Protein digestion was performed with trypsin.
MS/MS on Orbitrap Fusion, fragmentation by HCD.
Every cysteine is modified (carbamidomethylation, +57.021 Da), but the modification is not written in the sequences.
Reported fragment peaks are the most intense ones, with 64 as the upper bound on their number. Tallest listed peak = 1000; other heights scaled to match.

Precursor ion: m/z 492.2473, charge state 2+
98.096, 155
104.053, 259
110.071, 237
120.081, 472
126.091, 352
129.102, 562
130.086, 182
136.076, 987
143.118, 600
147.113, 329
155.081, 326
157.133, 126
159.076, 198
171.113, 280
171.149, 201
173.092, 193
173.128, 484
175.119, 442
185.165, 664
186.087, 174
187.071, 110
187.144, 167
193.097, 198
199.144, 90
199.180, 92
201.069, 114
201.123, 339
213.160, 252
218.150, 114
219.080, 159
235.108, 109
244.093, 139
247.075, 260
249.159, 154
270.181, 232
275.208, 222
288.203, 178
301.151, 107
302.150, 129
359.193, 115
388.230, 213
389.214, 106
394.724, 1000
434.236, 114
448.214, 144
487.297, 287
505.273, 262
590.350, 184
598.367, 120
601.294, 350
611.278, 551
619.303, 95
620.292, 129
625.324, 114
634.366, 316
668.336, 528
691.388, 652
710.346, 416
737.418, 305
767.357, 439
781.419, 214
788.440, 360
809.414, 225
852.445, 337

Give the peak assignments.
y1 (147.11) | y2 (275.21) | y5 (590.35) | y6 (737.42) | y7 (852.45) | b2 (247.08) | y1-H2O (129.10) | y1-NH3 (130.09) | a2 (219.08) | imm(M) (104.05) | imm(F) (120.08)

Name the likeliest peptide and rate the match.
MDFSLDKK
Est. probability: 98%
Competing matches: -

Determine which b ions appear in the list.
b2.